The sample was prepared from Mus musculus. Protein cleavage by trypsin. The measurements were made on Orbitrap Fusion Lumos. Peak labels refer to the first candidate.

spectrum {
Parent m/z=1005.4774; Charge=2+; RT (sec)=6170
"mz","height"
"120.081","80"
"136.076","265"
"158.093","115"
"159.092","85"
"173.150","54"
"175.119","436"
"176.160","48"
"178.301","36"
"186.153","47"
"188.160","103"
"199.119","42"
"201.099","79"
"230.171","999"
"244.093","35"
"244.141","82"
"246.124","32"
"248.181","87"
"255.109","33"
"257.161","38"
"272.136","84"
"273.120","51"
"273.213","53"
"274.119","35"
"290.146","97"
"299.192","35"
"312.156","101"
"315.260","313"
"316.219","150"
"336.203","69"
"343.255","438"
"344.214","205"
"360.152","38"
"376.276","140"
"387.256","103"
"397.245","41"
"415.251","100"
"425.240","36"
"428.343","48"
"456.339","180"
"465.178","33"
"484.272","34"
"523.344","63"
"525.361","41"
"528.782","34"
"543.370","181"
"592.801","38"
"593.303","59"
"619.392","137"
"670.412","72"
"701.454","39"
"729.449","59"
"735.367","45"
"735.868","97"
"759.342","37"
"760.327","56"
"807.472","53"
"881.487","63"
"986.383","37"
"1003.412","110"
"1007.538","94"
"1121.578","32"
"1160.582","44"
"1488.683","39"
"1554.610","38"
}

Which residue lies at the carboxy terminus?
Arginine, i.e. R.

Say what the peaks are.
175.119 is y1 +R, 290.146 is y2 +N(deam), 760.327 is y6, 1003.412 is y8 +NE, 1554.610 is y12, 343.255 is b1 +(tmt)-L, 456.339 is b2 +I, 543.370 is b3 +S, 729.449 is b4 +W, 1007.538 is b6 +YD, 1121.578 is b7 +N, 158.093 is y1-17, 272.136 is y2-18, 273.120 is y2-17, 360.152 is y3-17, 986.383 is y8-17, 525.361 is b3-18, 315.260 is a1, 428.343 is a2, 701.454 is a4, 244.093 is internal-NE, 246.124 is internal-SW-28, 274.119 is internal-SW, 465.178 is internal-WYD, 136.076 is imm Y, 159.092 is imm W, 230.171 is tag ion

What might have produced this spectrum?
(tmt)-LISWYDNEYGYSN(deam)R
Probability correct: 0.99
Lower-ranked matches: n/a